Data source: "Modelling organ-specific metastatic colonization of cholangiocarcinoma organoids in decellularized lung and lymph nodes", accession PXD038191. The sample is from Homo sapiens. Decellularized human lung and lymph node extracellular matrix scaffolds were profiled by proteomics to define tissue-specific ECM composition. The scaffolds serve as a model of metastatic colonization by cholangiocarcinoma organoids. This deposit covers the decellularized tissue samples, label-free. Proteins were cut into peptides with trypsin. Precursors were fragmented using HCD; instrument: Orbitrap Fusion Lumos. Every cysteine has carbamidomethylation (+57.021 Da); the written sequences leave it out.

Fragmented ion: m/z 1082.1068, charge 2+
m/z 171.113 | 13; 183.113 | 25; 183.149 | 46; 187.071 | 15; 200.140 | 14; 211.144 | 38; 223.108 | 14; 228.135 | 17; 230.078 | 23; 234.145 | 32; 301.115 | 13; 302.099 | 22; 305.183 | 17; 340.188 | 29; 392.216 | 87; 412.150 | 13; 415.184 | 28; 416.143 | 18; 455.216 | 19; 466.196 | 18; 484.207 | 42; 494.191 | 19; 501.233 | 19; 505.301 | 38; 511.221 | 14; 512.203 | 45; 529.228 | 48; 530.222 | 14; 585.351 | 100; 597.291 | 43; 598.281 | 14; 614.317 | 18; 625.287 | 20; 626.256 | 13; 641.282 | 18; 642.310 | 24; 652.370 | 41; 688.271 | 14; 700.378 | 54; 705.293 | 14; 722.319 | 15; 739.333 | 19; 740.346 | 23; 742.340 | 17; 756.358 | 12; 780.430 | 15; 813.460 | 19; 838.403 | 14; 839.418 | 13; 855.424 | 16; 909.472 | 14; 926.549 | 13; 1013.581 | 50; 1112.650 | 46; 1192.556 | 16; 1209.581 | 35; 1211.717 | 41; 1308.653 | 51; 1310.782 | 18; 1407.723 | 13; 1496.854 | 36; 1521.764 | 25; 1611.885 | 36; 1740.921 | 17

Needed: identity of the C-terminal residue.
Lysine, written K.

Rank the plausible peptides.
IVPLEN(deam)GEVVVSLIN(deam)GRPGAK, probability 99%

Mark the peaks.
  585.351 y6
  700.378 y7
  1013.581 y10
  1112.650 y11
  1211.717 y12
  1611.885 y16
  1496.854 y15
  340.188 int. PLE
  415.184 int. LEN(deam)G
  302.099 int. EN(deam)G
  455.216 int. PLEN(deam)
  813.460 y8
  641.282 int. PLEN(deam)GE
  1310.782 y13
  1740.921 y17
  200.140 y2-H2O
  926.549 y9